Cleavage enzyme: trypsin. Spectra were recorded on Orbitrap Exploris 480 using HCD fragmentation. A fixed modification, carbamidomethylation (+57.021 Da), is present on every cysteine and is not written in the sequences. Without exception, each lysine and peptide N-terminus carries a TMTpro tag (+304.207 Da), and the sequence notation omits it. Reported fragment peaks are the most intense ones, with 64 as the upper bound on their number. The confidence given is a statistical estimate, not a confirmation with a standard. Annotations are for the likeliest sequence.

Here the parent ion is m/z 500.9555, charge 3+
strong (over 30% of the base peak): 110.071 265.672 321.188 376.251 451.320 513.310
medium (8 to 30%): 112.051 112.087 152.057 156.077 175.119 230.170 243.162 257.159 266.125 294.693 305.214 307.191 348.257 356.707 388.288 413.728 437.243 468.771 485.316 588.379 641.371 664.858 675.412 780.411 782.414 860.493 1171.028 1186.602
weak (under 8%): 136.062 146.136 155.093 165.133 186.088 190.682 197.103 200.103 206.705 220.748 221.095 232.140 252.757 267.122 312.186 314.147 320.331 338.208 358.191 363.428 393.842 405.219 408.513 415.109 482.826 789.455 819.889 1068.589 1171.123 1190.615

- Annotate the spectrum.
  451.32,y1 +K
588.38,y2 +H
294.69,y2 2+
675.41,y3 +S
338.21,y3 2+
789.46,y4 +N
860.49,y5 +A
376.25,b1 +A
513.31,b2 +H
257.16,b2 2+
641.37,b3 +Q
321.19,b3 2+
356.71,b4 2+ +A
413.73,b5 2+ +N
312.19,b3-H2O 2+
405.22,b5-NH3 2+
348.26,a1
485.32,a2
186.09,AN internal
200.10,QA internal
266.13,HQ internal
314.15,QAN internal
110.07,immonium H
305.21,whole tag

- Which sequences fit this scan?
  - AHQANSHK - very strong

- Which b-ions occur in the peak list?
  b1, b2, b3, b4 and b5.

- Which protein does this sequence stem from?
  Uracil-DNA glycosylase (UNG, P13051), residues 220 to 227.

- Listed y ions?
  y1, y2, y3, y4 and y5.